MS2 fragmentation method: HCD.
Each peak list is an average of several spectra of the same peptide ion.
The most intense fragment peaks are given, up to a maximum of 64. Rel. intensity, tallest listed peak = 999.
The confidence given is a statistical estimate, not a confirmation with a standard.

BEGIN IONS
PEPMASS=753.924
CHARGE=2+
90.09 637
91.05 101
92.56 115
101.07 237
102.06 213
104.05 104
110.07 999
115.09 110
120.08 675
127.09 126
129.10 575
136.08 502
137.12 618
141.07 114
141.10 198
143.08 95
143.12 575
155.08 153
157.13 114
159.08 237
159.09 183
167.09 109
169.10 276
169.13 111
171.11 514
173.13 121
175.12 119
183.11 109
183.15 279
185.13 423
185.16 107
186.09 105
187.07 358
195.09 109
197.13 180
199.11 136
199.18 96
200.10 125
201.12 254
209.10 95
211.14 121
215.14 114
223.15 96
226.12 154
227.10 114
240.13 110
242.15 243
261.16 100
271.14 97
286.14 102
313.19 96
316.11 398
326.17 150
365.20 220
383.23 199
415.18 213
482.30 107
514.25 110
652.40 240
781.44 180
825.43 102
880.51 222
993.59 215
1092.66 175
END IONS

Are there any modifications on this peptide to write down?
Yes, it is modified: a heavy SILAC label on R14.

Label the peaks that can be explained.
m/z 185.13: y1
m/z 383.23: y3
m/z 482.30: y4
m/z 652.40: y6
m/z 781.44: y7
m/z 880.51: y8
m/z 993.59: y9
m/z 1092.66: y10
m/z 187.07: b2
m/z 316.11: b3
m/z 415.18: b4
m/z 514.25: b5
m/z 159.08: a2
m/z 286.14: int(VEG)
m/z 102.06: immonium E

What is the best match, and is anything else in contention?
1. DAEVVLVEGLVPTR(+10.01)	secure

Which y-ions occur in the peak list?
y1, y3, y4, y6, y7, y8, y9 and y10.

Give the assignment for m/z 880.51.
The peak at m/z 880.51 is the ion y8, which here means the last 8 residues (VEGLVPTR), charge 1+.

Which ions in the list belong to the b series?
b2, b3, b4 and b5.

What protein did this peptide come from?
Phosphate acetyltransferase (pta, P0A9M8), residues 101 to 114.